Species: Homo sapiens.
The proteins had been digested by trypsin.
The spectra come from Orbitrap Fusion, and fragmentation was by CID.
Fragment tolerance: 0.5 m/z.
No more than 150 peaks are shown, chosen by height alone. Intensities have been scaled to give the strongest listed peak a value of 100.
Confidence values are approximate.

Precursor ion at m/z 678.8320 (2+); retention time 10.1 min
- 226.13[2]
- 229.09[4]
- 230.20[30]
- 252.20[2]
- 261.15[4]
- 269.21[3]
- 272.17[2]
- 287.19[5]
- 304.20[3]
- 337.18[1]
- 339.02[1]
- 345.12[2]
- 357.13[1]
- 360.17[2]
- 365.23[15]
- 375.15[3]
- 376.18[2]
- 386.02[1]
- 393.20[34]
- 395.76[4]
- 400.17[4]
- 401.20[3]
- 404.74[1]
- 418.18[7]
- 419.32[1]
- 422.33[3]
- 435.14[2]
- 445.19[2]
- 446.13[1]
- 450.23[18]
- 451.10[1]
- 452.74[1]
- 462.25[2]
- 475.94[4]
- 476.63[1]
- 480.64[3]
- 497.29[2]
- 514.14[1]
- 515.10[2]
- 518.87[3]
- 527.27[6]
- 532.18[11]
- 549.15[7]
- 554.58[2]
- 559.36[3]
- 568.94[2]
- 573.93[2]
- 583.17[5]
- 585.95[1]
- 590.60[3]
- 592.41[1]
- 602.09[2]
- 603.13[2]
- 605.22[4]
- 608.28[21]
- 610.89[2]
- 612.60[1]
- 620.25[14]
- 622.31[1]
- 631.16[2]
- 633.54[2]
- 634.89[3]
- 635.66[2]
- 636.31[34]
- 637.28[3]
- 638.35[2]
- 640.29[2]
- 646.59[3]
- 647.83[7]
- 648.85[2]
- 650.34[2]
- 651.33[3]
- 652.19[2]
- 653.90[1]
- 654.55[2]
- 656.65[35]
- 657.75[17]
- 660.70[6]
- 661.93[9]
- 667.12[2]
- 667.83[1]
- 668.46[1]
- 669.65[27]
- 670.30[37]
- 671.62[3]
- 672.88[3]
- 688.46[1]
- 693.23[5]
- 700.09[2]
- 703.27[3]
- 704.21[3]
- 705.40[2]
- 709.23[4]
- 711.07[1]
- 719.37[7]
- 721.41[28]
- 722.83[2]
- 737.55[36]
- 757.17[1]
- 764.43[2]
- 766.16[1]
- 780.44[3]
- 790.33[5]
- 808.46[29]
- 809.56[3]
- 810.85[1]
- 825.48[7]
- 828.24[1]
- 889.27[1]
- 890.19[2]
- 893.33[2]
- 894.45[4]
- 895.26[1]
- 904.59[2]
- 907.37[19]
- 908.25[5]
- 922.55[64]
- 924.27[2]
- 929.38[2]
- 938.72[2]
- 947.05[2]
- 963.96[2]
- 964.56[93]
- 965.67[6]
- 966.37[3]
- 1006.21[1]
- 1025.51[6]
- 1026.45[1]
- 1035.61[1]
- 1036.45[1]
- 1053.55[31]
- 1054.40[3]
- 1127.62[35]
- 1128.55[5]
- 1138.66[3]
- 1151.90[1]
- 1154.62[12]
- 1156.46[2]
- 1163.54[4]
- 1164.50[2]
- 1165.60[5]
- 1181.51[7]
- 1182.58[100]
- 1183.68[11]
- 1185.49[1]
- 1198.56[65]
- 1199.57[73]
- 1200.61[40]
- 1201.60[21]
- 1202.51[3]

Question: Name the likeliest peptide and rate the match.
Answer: (tmt)-YGWTANMER
Confidence: confident

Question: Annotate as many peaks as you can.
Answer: 287.19 [y2-NH3]; 304.20 [y2]; 365.23 [a1]; 393.20 [b1]; 418.18 [y3-NH3]; 419.32 [y3-NH3+i]; 422.33 [a2]; 435.14 [y3]; 450.23 [b2]; 451.10 [b2+i]; 532.18 [y4-NH3]; 608.28 [a3]; 620.25 [y5]; 636.31 [b3]; 637.28 [b3+i]; 670.30 [parent-H2O²⁺]; 703.27 [y6-H2O]; 719.37 [b4-H2O]; 721.41 [y6]; 737.55 [b4]; 808.46 [b5]; 809.56 [b5+i]; 907.37 [y7]; 908.25 [y7+i]; 922.55 [b6]; 964.56 [y8]; 965.67 [y8+i]; 1053.55 [b7]; 1054.40 [b7+i]; 1154.62 [a8]; 1165.60 [b8-NH3]; 1182.58 [b8]; 1183.68 [b8+i]